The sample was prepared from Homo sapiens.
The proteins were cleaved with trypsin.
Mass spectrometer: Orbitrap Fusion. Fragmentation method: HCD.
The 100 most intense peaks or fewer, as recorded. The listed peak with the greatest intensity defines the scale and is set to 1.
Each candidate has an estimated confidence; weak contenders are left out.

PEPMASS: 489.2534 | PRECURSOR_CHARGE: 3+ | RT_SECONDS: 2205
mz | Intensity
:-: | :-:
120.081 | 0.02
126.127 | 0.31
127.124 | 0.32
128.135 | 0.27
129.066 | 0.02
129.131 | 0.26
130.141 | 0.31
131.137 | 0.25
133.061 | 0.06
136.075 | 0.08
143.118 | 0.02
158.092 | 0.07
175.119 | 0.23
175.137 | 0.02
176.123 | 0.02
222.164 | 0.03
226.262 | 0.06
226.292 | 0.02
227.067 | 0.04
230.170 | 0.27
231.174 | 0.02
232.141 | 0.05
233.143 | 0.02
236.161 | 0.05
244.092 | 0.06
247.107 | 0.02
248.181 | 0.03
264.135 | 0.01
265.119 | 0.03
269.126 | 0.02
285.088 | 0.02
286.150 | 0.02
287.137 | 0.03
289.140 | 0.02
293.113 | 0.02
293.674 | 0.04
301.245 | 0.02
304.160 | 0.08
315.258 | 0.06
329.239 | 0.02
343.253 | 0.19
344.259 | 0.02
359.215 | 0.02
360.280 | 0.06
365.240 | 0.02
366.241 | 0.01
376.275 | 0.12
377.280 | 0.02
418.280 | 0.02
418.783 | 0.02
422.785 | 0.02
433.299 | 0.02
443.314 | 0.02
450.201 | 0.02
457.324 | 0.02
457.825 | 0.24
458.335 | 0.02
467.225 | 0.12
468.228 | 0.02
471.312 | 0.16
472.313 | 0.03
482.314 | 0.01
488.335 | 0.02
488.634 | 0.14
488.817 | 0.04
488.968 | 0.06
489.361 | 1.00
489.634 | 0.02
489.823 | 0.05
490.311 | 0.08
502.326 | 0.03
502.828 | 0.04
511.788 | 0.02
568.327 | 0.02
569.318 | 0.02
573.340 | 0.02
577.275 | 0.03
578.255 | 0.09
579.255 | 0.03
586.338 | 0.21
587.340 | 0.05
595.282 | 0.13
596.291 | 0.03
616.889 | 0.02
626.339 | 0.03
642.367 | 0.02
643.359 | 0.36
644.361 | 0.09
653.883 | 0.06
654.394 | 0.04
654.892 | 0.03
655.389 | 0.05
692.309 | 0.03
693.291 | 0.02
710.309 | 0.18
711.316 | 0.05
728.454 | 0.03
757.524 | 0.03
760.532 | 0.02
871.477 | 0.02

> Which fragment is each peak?
b4 = 643.359 | reporter ion = 127.124 | reporter ion = 126.127 | reporter ion = 130.141 | tag ion = 230.170 | reporter ion = 128.135 | reporter ion = 129.131 | reporter ion = 131.137 | y1 = 175.119 | b3 = 586.338 | b1 = 343.253 | y5 = 710.309 | b2 = 471.312 | y4 = 595.282 | y3 = 467.225 | y4-NH3 = 578.255 | b4 13C = 644.361 | imm Y = 136.075 | y2 = 304.160 | y1-NH3 = 158.092 | internal QD = 244.092 | a1 = 315.258 | b3 13C = 587.340 | y5 13C = 711.316 | b2 13C = 472.313 | y4 13C = 596.291 | y2-NH3 = 287.137 | y4-H2O = 577.275 | b4-NH3 = 626.339 | y4-NH3 13C = 579.255 | internal YE-CO = 265.119 | b1 13C = 344.259 | y3-NH3 = 450.201 | tag ion 13C = 231.174 | y4-H2O 2+ = 289.140 | internal YE = 293.113 | y2-H2O = 286.150 | a2 = 443.314 | y3 13C = 468.228 | b6 = 871.477 | b3-H2O = 568.327 | y1 13C = 176.123

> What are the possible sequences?
#1 [TMT6plex]-LQDGLDQYER - very high, 99%

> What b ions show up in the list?
b1, b2, b3, b4 and b6.

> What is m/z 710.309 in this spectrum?
The ion y5 accounts for m/z 710.309: the last 5 residues (DQYER), charge 1+.

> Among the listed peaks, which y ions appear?
y1, y2, y3, y4 and y5.

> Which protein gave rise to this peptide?
Armadillo-like helical domain-containing protein 3 (ARMH3, Q5T2E6), residues 636 to 645.